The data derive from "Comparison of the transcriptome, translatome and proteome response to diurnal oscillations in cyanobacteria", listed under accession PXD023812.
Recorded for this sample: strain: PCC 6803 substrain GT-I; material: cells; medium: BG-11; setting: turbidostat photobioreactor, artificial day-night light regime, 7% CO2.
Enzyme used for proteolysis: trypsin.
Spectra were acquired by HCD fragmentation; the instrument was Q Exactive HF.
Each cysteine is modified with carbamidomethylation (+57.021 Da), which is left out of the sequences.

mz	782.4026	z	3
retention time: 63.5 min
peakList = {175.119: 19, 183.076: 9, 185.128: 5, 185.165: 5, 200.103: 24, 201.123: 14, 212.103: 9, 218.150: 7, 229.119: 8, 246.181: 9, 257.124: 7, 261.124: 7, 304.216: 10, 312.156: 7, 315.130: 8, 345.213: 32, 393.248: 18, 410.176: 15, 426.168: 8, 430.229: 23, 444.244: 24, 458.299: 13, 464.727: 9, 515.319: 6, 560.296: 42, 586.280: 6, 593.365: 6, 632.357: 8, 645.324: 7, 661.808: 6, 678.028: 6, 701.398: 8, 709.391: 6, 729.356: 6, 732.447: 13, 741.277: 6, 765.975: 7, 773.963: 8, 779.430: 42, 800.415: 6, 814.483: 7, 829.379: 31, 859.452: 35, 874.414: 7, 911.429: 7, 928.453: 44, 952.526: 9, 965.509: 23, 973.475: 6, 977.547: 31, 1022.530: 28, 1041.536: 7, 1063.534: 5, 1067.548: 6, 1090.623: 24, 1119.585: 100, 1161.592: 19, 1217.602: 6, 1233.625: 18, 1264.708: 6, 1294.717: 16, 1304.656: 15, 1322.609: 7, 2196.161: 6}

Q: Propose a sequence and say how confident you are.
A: AQGFNPDVVIANPGWGESLFVK (confident, 99%)

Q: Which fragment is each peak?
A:
1119.585  y_10
928.453  b_9
560.296  y_10++
779.430  y_7
829.379  b_8
1022.530  y_9
200.103  b_2
965.509  y_8
393.248  y_3
1233.625  y_11
1304.656  y_12
201.123  internal-SL
183.076  b_2-NH3
246.181  y_2
212.103  internal-NP
911.429  b_9-NH3
312.156  internal-PDV
1041.536  b_10
257.124  b_3
593.365  y_5
185.128  internal-IA

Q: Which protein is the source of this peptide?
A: Sll1466 protein (sll1466, P73434), residues 85 to 106.

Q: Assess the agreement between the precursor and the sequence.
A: The expected m/z is 782.4023, making the error +0.3 ppm.

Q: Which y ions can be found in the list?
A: y2, y3, y5, y7, y8, y9, y10, y11 and y12.

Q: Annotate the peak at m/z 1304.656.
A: m/z 1304.656 is due to y_12, that is, the last 12 residues (ANPGWGESLFVK), charge 1+.